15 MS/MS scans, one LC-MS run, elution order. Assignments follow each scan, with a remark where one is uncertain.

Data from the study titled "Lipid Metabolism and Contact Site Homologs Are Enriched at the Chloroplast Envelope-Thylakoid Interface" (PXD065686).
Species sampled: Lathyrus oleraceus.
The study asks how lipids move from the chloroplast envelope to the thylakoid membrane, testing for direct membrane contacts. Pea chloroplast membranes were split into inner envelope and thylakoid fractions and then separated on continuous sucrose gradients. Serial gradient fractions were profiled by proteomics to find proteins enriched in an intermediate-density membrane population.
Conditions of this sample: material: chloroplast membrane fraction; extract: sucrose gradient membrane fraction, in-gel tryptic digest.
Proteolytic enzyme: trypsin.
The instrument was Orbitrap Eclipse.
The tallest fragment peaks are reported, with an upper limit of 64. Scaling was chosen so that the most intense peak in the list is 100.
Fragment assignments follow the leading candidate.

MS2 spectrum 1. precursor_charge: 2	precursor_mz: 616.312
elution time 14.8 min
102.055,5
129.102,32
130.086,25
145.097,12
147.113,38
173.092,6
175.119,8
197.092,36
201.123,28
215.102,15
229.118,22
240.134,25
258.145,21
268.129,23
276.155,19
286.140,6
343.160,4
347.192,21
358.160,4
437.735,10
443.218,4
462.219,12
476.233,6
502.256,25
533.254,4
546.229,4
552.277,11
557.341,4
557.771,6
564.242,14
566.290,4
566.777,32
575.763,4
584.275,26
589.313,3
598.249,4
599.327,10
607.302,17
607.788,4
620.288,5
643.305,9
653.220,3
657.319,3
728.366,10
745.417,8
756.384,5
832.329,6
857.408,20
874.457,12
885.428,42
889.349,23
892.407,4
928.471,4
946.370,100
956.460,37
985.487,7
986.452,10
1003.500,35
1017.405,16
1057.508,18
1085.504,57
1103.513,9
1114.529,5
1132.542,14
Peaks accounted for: 147.113: y1; 276.155: y2; 347.192: y3; 476.233: y4; 589.313: y5; 745.417: y6; 874.457: y7; 437.735: y7(2+); 1003.500: y8; 502.256: y8(2+); 1132.542: y9; 566.777: y9(2+); 229.118: b2; 358.160: b3; 643.305: b5; 756.384: b6; 885.428: b7; 443.218: b7(2+); 956.460: b8; 1085.504: b9; 129.102: y1-H2O; 130.086: y1-NH3; 258.145: y2-H2O; 985.487: y8-H2O; 1114.529: y9-H2O; 557.771: y9-H2O(2+); 201.123: a2; 928.471: a8; 1057.508: a9; 607.302: p-H2O(2+); 607.788: p-NH3(2+); 102.055: immonium E
Peptide matches:
  VEEERIEAEK	almost certain, 99%
Measured neutral mass: 1230.609 Da; Order taken from the database: none

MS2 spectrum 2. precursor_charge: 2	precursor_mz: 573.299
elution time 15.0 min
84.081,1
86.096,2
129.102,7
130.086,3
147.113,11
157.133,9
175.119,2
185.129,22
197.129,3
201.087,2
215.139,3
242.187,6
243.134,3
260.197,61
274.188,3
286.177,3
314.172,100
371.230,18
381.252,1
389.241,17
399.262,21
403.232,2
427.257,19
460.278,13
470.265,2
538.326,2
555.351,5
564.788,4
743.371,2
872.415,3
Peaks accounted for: no assignments
Peptide matches: none found
Measured neutral mass: 1144.583 Da

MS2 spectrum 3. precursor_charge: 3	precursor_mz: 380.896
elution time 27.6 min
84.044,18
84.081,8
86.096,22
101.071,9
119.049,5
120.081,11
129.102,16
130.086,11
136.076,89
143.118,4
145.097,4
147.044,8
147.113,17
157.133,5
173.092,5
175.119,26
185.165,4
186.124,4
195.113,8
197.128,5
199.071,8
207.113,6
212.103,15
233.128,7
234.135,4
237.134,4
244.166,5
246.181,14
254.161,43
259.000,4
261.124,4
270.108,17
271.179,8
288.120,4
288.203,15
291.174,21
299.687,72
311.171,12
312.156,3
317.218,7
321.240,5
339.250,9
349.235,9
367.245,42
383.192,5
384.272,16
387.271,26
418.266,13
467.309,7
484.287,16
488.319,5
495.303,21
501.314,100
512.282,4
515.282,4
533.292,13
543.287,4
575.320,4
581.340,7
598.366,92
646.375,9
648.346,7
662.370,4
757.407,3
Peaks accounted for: 147.113: y1; 246.181: y2; 317.218: y3; 418.266: y4; 533.292: y5; 646.375: y6; 254.161: b2; 367.245: b3; 495.303: b4; 129.102: y1-H2O; 130.086: y1-NH3; 515.282: y5-H2O; 757.407: y7-NH3; 237.134: b2-NH3; 349.235: b3-H2O; 175.119: b3-H2O(2+); 339.250: a3; 467.309: a4; 270.108: int. DTA-H2O; 288.120: int. DTA; 84.044: immonium Q-NH3; 84.081: immonium K-NH3; 86.096: immonium L/I; 101.071: immonium Q
Peptide matches:
  RPIQLDTAVK	almost certain, 99%
Measured neutral mass: 1139.666 Da; Order taken from the database: R1-P2

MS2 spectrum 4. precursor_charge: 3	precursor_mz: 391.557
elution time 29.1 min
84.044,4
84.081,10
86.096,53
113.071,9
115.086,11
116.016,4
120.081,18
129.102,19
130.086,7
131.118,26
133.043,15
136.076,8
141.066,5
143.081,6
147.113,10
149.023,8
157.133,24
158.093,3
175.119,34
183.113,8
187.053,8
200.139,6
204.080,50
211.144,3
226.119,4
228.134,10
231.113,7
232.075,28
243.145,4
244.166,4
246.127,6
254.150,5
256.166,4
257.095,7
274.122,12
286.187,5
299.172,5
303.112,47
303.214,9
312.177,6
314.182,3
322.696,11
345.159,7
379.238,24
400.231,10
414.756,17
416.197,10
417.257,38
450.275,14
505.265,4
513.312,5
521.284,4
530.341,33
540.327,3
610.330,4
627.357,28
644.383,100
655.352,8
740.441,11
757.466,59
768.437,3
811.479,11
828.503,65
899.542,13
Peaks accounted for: 175.119: y1; 303.214: y2; 417.257: y3; 530.341: y4; 644.383: y5; 322.696: y5(2+); 757.466: y6; 379.238: y6(2+); 828.503: y7; 414.756: y7(2+); 899.542: y8; 450.275: y8(2+); 274.122: b2; 345.159: b3; 416.197: b4; 158.093: y1-NH3; 286.187: y2-NH3; 400.231: y3-NH3; 513.312: y4-NH3; 627.357: y5-NH3; 314.182: y5-NH3(2+); 740.441: y6-NH3; 811.479: y7-NH3; 246.127: a2; 115.086: int. AA-CO; 143.081: int. AA; 200.139: int. LN-CO; 204.080: int. C(cam)A-CO; 228.134: int. LN; 232.075: int. C(cam)A; 243.145: int. NK; 256.166: int. AAL; 299.172: int. ALN; 303.112: int. C(cam)AA; 84.081: immonium K-NH3; 86.096: immonium L/I; 133.043: immonium C(cam)
Peptide matches:
  LC(cam)AALNINKR	almost certain, 99%
Measured neutral mass: 1171.649 Da; Order taken from the database: L1-C2

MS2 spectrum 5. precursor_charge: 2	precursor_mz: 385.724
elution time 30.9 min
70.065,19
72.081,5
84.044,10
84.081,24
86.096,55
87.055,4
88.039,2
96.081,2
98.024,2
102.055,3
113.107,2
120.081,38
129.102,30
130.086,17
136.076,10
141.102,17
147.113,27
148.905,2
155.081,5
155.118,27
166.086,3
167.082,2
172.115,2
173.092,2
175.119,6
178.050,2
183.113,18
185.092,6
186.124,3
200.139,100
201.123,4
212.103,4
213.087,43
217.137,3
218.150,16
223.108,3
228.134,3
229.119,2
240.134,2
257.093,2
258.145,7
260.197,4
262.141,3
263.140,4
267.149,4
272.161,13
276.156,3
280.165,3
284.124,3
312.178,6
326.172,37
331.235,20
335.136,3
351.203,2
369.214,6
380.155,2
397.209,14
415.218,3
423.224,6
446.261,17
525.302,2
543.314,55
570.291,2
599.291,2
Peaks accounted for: 147.113: y1; 218.150: y2; 331.235: y3; 446.261: y4; 543.314: y5; 272.161: y5(2+); 228.134: b2; 129.102: y1-H2O; 130.086: y1-NH3; 201.123: y2-NH3; 525.302: y5-H2O; 87.055: a1; 200.139: a2; 185.092: int. PD-CO; 213.087: int. PD; 229.119: int. DL; 326.172: int. IPD; 397.209: int. PDLA; 70.065: immonium P; 84.081: immonium K-NH3; 86.096: immonium L/I; 88.039: immonium D
Peptide matches:
  NIPDLAK	almost certain, 99%
Measured neutral mass: 769.433 Da; Order taken from the database: N1-I2

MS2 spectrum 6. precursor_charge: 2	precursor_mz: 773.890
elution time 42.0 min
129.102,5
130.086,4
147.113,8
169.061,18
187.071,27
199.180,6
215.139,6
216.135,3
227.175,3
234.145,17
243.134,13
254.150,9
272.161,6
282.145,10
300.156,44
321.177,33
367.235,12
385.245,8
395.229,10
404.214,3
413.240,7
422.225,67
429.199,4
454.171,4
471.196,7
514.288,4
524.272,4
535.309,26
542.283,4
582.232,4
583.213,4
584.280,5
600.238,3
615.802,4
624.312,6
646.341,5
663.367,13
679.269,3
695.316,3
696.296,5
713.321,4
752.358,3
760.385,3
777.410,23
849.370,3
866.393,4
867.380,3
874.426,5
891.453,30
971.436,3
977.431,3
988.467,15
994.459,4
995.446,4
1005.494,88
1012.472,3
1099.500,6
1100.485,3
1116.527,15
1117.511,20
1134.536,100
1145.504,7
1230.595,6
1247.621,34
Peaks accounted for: 147.113: y1; 234.145: y2; 321.177: y3; 422.225: y4; 535.309: y5; 663.367: y6; 777.410: y7; 891.453: y8; 1005.494: y9; 1134.536: y10; 1247.621: y11; 624.312: y11(2+); 187.071: b2; 300.156: b3; 413.240: b4; 542.283: b5; 1012.472: b9; 129.102: y1-H2O; 130.086: y1-NH3; 216.135: y2-H2O; 404.214: y4-H2O; 646.341: y6-NH3; 760.385: y7-NH3; 874.426: y8-NH3; 988.467: y9-NH3; 1116.527: y10-H2O; 1117.511: y10-NH3; 1230.595: y11-NH3; 615.802: y11-NH3(2+); 169.061: b2-H2O; 282.145: b3-H2O; 395.229: b4-H2O; 524.272: b5-H2O; 752.358: b7-H2O; 866.393: b8-H2O; 867.380: b8-NH3; 994.459: b9-H2O; 995.446: b9-NH3; 272.161: a3; 385.245: a4; 514.288: a5; 199.180: int. LL-CO; 215.139: int. IT; 227.175: int. LL; 243.134: int. LE; 471.196: int. NNNQ
Peptide matches:
  EGLLENNNQITSSK	almost certain, 99%
Measured neutral mass: 1545.765 Da; Order taken from the database: E1-G2

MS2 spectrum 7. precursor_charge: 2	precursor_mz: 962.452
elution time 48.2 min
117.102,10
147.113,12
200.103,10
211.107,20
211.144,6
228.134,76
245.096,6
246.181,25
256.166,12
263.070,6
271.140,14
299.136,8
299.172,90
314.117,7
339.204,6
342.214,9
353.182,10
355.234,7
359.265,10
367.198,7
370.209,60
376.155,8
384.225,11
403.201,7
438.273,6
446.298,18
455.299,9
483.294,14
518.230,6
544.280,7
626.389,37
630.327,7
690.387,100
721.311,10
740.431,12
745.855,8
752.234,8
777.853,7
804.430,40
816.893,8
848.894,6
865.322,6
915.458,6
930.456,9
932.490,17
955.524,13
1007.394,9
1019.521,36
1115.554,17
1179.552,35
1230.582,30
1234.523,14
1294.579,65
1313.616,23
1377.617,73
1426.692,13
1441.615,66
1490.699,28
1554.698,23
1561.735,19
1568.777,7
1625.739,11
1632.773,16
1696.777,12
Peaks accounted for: 147.113: y1; 246.181: y2; 359.265: y3; 446.298: y4; 690.387: y6; 804.430: y7; 932.490: y8; 1019.521: y9; 1179.552: y10; 1294.579: y11; 1441.615: y12; 721.311: y12(2+); 1554.698: y13; 777.853: y13(2+); 1625.739: y14; 1696.777: y15; 848.894: y15(2+); 228.134: b2; 299.172: b3; 370.209: b4; 483.294: b5; 630.327: b6; 1234.523: b11; 626.389: y6-CH4SO; 740.431: y7-CH4SO; 915.458: y8-NH3; 955.524: y9-CH4SO; 1115.554: y10-CH4SO; 1230.582: y11-CH4SO; 1377.617: y12-CH4SO; 1490.699: y13-CH4SO; 745.855: y13-CH4SO(2+); 1561.735: y14-CH4SO; 1632.773: y15-CH4SO; 816.893: y15-CH4SO(2+); 211.107: b2-NH3; 353.182: b4-NH3; 342.214: a4; 455.299: a5; 930.456: p-CH4SO(2+); 200.103: int. QA; 245.096: int. PM(ox); 256.166: int. AAI; 263.070: int. M(ox)D; 271.140: int. QAA; 376.155: int. IM(ox)D; 384.225: int. QAAI; 403.201: int. AAIM(ox); 544.280: int. PM(ox)SIV
Peptide matches:
  VQAAIM(ox)DC(cam)SQNPM(ox)SIVK	almost certain, 99%
Measured neutral mass: 1922.889 Da; Order taken from the database: V1-Q2, P12-M13

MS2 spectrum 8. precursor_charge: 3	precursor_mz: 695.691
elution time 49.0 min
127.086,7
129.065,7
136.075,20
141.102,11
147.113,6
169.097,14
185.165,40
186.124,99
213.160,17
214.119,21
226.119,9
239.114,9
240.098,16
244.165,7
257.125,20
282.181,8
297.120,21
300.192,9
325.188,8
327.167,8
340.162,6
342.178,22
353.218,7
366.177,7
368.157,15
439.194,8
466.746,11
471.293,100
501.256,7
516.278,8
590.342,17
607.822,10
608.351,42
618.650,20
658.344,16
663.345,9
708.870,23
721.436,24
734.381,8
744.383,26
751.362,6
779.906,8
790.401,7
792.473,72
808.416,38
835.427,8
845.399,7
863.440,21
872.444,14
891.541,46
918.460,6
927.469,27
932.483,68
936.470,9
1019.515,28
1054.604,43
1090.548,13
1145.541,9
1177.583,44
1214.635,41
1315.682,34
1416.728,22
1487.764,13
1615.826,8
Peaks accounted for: 147.113: y1; 471.293: y4; 608.351: y5; 721.436: y6; 792.473: y7; 891.541: y8; 1054.604: y9; 1214.635: y10; 607.822: y10(2+); 1315.682: y11; 658.344: y11(2+); 1416.728: y12; 708.870: y12(2+); 1487.764: y13; 744.383: y13(2+); 779.906: y14(2+); 1615.826: y15; 808.416: y15(2+); 872.444: y16(2+); 936.470: y17(2+); 214.119: b2; 342.178: b3; 863.440: y16-H2O(2+); 927.469: y17-H2O(2+); 186.124: a2; 129.065: int. GA; 226.119: int. PQ; 257.125: int. QQ; 325.188: int. PQV; 136.075: immonium Y
Peptide matches:
  NVQQGAATTC(cam)YVALHPQVK	almost certain, 99%
Measured neutral mass: 2084.051 Da; Order taken from the database: N1-V2, P16-V18

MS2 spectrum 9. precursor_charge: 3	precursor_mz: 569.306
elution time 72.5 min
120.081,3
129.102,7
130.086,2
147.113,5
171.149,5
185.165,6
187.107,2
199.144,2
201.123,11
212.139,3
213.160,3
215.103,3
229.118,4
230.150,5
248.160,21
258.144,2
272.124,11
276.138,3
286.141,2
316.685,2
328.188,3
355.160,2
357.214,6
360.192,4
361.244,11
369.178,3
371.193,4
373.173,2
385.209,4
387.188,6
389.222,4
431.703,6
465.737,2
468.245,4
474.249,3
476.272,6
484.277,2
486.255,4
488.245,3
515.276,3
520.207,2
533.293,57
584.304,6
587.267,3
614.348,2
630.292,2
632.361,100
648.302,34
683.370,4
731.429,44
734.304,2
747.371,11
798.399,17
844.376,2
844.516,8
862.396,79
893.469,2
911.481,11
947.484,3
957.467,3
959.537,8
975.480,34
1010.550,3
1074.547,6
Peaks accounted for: 147.113: y1; 248.160: y2; 361.244: y3; 476.272: y4; 533.293: y5; 632.361: y6; 316.685: y6(2+); 731.429: y7; 844.516: y8; 959.537: y9; 276.138: b2; 389.222: b3; 648.302: b6; 747.371: b7; 862.396: b8; 431.703: b8(2+); 975.480: b9; 488.245: b9(2+); 1074.547: b10; 129.102: y1-H2O; 130.086: y1-NH3; 230.150: y2-H2O; 258.144: y5-H2O(2+); 614.348: y6-H2O; 357.214: y7-H2O(2+); 212.139: b2-CH4SO; 584.304: b6-CH4SO; 630.292: b6-H2O; 683.370: b7-CH4SO; 798.399: b8-CH4SO; 911.481: b9-CH4SO; 957.467: b9-H2O; 1010.550: b10-CH4SO; 947.484: a9; 171.149: int. VV-CO; 185.165: int. LV-CO; 187.107: int. DV-CO; 199.144: int. VV; 201.123: int. DL-CO; 213.160: int. LV; 215.103: int. DV; 229.118: int. DL; 272.124: int. VGD; 286.141: int. GDI; 328.188: int. VDL; 371.193: int. VVGD; 373.173: int. LGSD; 385.209: int. VGDI; 387.188: int. GDIT
Peptide matches:
  KM(ox)LGSDVDLVVGDITK	almost certain, 99%
Measured neutral mass: 1704.896 Da; Order taken from the database: K1-M2, G4-D6

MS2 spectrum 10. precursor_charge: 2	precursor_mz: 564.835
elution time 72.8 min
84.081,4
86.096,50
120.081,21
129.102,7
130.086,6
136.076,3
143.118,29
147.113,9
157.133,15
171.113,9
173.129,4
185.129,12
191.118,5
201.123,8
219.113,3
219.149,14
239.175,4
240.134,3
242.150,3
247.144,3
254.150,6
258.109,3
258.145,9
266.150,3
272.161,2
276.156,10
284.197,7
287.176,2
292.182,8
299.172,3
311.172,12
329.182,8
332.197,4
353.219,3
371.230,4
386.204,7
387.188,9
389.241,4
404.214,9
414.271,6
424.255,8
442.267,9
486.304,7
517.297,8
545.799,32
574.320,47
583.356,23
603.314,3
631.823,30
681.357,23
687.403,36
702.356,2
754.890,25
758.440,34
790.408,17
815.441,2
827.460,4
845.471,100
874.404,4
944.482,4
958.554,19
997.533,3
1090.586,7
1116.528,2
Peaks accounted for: 147.113: y1; 276.156: y2; 404.214: y3; 517.297: y4; 574.320: y5; 687.403: y6; 758.440: y7; 845.471: y8; 958.554: y9; 171.113: b2; 284.197: b3; 371.230: b4; 442.267: b5; 129.102: y1-H2O; 130.086: y1-NH3; 258.145: y2-H2O; 386.204: y3-H2O; 387.188: y3-NH3; 827.460: y8-H2O; 353.219: b4-H2O; 424.255: b5-H2O; 143.118: a2; 414.271: a5; 173.129: int. IS-CO; 201.123: int. IS; 242.150: int. LQ; 254.150: int. ISA-H2O; 258.109: int. QE; 272.161: int. ISA; 299.172: int. GLQ; 329.182: int. SALG; 84.081: immonium K-NH3; 86.096: immonium L/I
Peptide matches:
  GLISALGLQEK	almost certain, 99%
Measured neutral mass: 1127.655 Da; Order taken from the database: G1-L2
Likely also present: IAFVGDGPYRVELEK, 3+, precursor 564.97. Ions: 185.129: b2; 332.197: b3; 389.241: y3; 603.314: b6; 1090.586: y9

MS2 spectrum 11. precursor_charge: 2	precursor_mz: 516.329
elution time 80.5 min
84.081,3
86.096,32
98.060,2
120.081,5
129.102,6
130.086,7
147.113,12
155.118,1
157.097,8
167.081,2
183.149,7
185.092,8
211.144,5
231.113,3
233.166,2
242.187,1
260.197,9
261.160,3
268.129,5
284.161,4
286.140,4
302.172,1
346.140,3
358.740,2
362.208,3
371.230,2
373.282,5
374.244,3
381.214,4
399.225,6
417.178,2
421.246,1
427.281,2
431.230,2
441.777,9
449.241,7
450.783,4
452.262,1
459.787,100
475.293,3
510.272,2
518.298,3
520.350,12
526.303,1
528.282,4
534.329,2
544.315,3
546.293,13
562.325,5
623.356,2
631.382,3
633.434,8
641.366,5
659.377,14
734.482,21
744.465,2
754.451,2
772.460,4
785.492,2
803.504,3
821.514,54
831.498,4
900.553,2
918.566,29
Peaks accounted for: 147.113: y1; 260.197: y2; 373.282: y3; 520.350: y4; 633.434: y5; 734.482: y6; 821.514: y7; 918.566: y8; 459.787: y8(2+); 211.144: b2; 399.225: b4; 659.377: b6; 772.460: b7; 129.102: y1-H2O; 130.086: y1-NH3; 242.187: y2-H2O; 358.740: y6-H2O(2+); 803.504: y7-H2O; 900.553: y8-H2O; 450.783: y8-H2O(2+); 381.214: b4-H2O; 641.366: b6-H2O; 754.451: b7-H2O; 183.149: a2; 371.230: a4; 631.382: a6; 744.465: a7; 157.097: int. PS-CO; 167.081: int. PS-H2O; 185.092: int. PS; 233.166: int. IF-CO; 261.160: int. IF; 268.129: int. PST-H2O; 284.161: int. STI-H2O; 286.140: int. PST; 302.172: int. STI; 362.208: int. TIF; 374.244: int. IFI; 449.241: int. STIF; 475.293: int. TIFI; 546.293: int. PSTIF; 84.081: immonium K-NH3; 86.096: immonium L/I; 120.081: immonium F
Peptide matches:
  IPSTIFIIK	almost certain, 99%
Measured neutral mass: 1030.643 Da; Order taken from the database: none

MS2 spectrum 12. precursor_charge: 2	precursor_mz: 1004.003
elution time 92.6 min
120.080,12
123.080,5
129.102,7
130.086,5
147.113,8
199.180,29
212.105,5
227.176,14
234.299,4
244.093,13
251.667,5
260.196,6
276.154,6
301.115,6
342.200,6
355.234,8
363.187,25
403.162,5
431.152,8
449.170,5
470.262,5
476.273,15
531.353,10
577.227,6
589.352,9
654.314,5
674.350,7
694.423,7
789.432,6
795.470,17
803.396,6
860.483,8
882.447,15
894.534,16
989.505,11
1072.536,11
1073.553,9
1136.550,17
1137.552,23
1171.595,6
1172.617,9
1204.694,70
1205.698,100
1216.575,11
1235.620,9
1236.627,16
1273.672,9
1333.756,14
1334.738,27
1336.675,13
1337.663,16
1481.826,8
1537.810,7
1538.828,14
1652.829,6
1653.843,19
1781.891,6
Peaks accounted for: 147.113: y1; 276.154: y2; 363.187: y3; 476.273: y4; 589.352: y5; 789.432: y7; 860.483: y8; 989.505: y9; 1136.550: y10; 1235.620: y11; 1336.675: y12; 227.176: b2; 342.200: b3; 129.102: y1-H2O; 130.086: y1-NH3; 654.314: b6-NH3; 199.180: a2; 1137.552: y10+i
Peptide matches:
  LLDSNQTVM(ox)EAEALISEK	almost certain, 99%
Measured neutral mass: 2005.991 Da; Order taken from the database: S4-Q6, E12-A13
Likely also present: LIQDGFEPNVVTYGTILK, 2+, precursor 1004.04. Ions: 260.196: y2; 355.234: b3; 470.262: b4; 531.353: y5; 674.350: b6; 803.396: b7; 894.534: y8; 1204.694: y11

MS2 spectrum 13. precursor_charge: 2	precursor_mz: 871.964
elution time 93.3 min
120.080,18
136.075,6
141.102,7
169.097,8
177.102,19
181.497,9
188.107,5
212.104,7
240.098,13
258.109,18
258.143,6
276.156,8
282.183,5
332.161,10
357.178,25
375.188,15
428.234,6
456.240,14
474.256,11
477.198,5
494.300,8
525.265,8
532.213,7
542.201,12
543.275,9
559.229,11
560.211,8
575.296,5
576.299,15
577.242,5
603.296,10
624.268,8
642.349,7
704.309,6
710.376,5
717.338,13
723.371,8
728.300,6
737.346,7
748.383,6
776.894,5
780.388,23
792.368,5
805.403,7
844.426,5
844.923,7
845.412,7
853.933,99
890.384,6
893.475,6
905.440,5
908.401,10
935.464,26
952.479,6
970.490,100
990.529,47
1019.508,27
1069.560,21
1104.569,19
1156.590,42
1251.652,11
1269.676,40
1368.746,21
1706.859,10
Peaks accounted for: 494.300: y4; 710.376: y6; 970.490: y8; 1069.560: y9; 1156.590: y10; 1269.676: y11; 1368.746: y12; 375.188: b4; 474.256: b5; 952.479: y8-H2O; 258.109: b3-H2O; 357.178: b4-H2O; 477.198: int. PYSE; 624.268: int. PYSEF; 120.080: immonium F; 136.075: immonium Y
Peptide matches:
  SSTVVLSVPYSEFLSK	highly likely, 90%
Measured neutral mass: 1741.913 Da; Order taken from the database: S1-V4, P9-Y10, S11-E12, F13-K16
Likely also present: GFGGSGNPAYPGGPFFNPLGFGKDEK, 3+, precursor 872.08. Ions: 276.156: y2; 576.299: y5; 723.371: y6; 780.388: y7; 893.475: y8; 990.529: y9; 1104.569: y10; 1706.859: y16

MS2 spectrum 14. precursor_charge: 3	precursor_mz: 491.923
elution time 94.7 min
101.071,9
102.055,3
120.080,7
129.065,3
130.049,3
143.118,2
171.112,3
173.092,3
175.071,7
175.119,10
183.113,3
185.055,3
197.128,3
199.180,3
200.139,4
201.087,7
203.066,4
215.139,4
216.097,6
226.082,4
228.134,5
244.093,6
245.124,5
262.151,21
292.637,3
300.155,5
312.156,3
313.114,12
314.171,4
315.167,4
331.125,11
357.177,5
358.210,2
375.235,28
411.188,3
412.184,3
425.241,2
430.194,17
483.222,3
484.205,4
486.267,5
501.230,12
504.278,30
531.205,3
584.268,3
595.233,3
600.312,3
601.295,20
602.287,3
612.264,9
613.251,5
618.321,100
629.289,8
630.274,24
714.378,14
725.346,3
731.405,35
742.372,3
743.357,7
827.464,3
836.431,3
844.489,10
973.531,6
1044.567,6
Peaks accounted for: 175.119: y1; 262.151: y2; 375.235: y3; 504.278: y4; 618.321: y5; 731.405: y6; 844.489: y7; 973.531: y8; 1044.567: y9; 203.066: b2; 331.125: b3; 430.194: b4; 501.230: b5; 630.274: b6; 743.357: b7; 245.124: y2-NH3; 358.210: y3-NH3; 486.267: y4-H2O; 600.312: y5-H2O; 601.295: y5-NH3; 714.378: y6-NH3; 827.464: y7-NH3; 185.055: b2-H2O; 313.114: b3-H2O; 412.184: b4-H2O; 483.222: b5-H2O; 484.205: b5-NH3; 612.264: b6-H2O; 613.251: b6-NH3; 725.346: b7-H2O; 175.071: a2; 143.118: int. VA-CO; 171.112: int. VA; 173.092: int. AE-CO; 200.139: int. QV-CO; 201.087: int. AE; 216.097: int. SQ; 226.082: int. NE-H2O; 228.134: int. QV; 244.093: int. NE; 300.155: int. VAE; 314.171: int. AEI; 315.167: int. SQV; 357.177: int. LNE; 101.071: immonium Q; 102.055: immonium E
Peptide matches:
  DSQVAEILNEISR	almost certain, 99%
Measured neutral mass: 1472.747 Da; Order taken from the database: D1-S2

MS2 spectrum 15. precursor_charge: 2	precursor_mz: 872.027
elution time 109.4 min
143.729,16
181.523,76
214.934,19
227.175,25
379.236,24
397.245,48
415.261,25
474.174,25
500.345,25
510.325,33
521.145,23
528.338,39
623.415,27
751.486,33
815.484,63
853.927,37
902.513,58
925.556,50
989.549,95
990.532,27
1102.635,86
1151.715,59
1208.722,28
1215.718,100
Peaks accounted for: 815.484: y7; 902.513: y8; 989.549: y9; 1102.635: y10; 1215.718: y11; 227.175: b2; 415.261: b4; 528.338: b5; 751.486: y7-CH4SO; 925.556: y9-CH4SO; 1151.715: y11-CH4SO; 397.245: b4-H2O; 510.325: b5-H2O; 623.415: b6-H2O; 500.345: a5
Peptide matches:
  LLSTILLSSPAIM(ox)LVR	highly likely, 90%
Measured neutral mass: 1742.039 Da; Order taken from the database: S3-T4, P10-R16